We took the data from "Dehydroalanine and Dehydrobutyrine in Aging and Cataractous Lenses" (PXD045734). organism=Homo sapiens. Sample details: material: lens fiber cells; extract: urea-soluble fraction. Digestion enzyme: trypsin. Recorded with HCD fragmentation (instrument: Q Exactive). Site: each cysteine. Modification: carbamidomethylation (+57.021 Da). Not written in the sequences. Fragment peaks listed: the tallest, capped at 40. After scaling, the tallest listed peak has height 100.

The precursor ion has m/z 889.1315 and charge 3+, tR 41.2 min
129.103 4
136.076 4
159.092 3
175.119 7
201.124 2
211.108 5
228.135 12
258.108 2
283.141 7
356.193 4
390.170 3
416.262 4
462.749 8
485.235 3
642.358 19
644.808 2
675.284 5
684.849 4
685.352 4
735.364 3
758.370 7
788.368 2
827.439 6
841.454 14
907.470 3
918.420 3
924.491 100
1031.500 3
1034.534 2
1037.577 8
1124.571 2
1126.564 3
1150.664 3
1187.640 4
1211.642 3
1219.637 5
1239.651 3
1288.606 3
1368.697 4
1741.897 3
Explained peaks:
175.119,y1 +R
416.262,y4 +AVA
642.358,y6 +PE
827.439,y8 +GQ
924.491,y9 +P
462.749,y9^2
1037.577,y10 +L
1150.664,y11 +L
1034.534,y19^2
1219.637,y22^2 +QEL
228.135,b2 +VQ
356.193,b3 +Q
485.235,b4 +E
685.352,b6 +LS
841.454,b7 +R
1126.564,b10 +PGM
1239.651,b11 +L
1368.697,b12 +E
684.849,b12^2
758.370,b13^2 +M(ox)
1741.897,b15 +LL
907.470,y9-17
1187.640,y22-64^2
211.108,b2-17
201.124,internal LS
258.108,internal QE
283.141,internal PGQ
390.170,internal LEM(ox)
675.284,internal PGMLEM(ox)
Top hit: VQQELSRPGMLEM(ox)LLPGQPEAVAR (99%)
Molecular formula: C114H193N33O36S2 | Monoisotopic mass: 2664.3727 Da | Species: Homo sapiens